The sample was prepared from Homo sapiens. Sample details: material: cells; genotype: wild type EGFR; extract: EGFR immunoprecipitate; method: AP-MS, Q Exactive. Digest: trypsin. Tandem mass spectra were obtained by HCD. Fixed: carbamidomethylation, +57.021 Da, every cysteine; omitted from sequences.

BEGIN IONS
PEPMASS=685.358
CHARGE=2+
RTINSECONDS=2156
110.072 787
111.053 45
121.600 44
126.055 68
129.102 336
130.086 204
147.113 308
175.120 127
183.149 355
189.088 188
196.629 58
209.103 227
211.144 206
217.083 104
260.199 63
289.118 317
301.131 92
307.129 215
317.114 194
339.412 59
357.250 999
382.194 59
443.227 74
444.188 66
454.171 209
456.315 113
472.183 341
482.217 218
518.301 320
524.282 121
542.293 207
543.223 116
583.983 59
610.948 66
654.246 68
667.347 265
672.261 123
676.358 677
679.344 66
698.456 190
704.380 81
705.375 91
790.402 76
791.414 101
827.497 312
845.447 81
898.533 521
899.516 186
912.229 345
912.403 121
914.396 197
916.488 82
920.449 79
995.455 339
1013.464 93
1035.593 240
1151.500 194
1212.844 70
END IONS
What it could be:
* (+42.01)-EYHAEGGKVPIK (confidence 99%)
Protein: Epidermal growth factor receptor (EGFR, P00533)
Order taken from the database: E1-Y2, G6-K8
Assignments:
110.072  immonium H
129.102  y1-H2O
130.086  y1-NH3
147.113  y1
183.149  internal PI-CO
209.103  internal HA
211.144  internal PI
260.199  y2
301.131  internal YH
307.129  a2
317.114  b2-H2O
357.250  y3
444.188  a3
454.171  b3-H2O
456.315  y4
472.183  b3
518.301  y10++
543.223  b4
654.246  b5-H2O
672.261  b5
676.358  prec-H2O++
698.456  y7
827.497  y8
898.533  y9
914.396  b8
995.455  b9-H2O
1013.464  b9
1035.593  y10